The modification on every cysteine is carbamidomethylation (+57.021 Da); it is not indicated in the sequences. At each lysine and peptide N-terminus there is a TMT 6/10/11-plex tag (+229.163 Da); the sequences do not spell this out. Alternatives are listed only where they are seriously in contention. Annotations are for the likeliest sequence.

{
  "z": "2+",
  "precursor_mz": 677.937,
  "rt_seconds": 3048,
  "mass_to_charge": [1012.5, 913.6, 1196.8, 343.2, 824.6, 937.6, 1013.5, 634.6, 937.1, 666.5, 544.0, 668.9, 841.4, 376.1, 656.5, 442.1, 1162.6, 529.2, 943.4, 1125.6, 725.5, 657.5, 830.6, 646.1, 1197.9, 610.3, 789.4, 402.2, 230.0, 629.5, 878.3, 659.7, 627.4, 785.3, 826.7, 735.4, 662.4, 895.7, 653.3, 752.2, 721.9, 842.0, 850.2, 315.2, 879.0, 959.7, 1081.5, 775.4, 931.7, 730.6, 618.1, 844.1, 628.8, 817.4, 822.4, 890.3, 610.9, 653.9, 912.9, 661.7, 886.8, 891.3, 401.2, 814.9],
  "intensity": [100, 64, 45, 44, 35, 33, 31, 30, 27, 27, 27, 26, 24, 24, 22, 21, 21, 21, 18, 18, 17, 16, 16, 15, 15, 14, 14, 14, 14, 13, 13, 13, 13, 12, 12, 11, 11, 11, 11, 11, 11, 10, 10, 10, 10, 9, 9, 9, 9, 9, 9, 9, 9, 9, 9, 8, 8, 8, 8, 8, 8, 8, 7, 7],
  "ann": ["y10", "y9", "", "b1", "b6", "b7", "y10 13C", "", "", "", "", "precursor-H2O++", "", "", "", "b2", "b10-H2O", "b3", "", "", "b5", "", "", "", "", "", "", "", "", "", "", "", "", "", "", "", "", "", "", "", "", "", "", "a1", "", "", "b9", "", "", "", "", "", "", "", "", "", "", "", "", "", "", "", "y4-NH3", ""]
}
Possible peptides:
* IVSPVVIGSVR | 0.99
Modified residues: only the fixed ones; Explained intensity: 39%; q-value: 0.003; Protein match: 2-oxoglutarate dehydrogenase E1 component (sucA, P0AFG5); Protein's organism: Escherichia coli; Neutral mass: 1353.859 Da; Stretches of unproven order: P4-V5, G8-S9, V10-R11

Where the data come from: Material from Escherichia coli was analysed. Sample details: strain: DH5-alpha; material: cell lysate digest; medium: LB broth. Digestion protease: trypsin. How were the spectra acquired? On Orbitrap Fusion, using CID. Fragments were measured at unit resolution, so match them within 0.5 m/z.